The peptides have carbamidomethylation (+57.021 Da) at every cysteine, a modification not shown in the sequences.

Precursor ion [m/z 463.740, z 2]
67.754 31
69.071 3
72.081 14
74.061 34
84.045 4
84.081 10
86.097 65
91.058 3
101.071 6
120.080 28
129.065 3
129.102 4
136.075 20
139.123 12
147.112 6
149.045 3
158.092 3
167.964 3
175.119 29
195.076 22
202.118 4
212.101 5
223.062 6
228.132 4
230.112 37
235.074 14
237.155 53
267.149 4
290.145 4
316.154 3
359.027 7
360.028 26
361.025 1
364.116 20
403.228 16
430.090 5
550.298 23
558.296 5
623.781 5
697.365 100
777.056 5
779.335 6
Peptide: TQFFLDR
Probability correct: 98%
Not ruled out: none close
Modifications: none | Elemental formula: C43H63N11O12 | Matched intensity: 54% | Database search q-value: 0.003 | Source protein: Chromosome undetermined scaffold_20, whole genome shotgun sequence (KdB2, Q3SD85) | Taxon: Paramecium tetraurelia | Order not shown by the fragments: T1-Q2
Fragment matches: y5 697.365; imm. L/I 86.097; b2 230.112; a1 74.061; y1 175.119; imm. F 120.080; y4 550.298; y3 403.228; imm. Q 101.071; b2-H2O 212.101; imm. Q-NH3 84.045; y2 290.145; a2 202.118; y1-NH3 158.092

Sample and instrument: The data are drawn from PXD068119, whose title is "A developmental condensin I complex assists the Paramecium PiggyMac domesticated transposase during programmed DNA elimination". The sample was prepared from Paramecium tetraurelia. The enzyme used for digestion was trypsin. Measured on timsTOF Pro 2.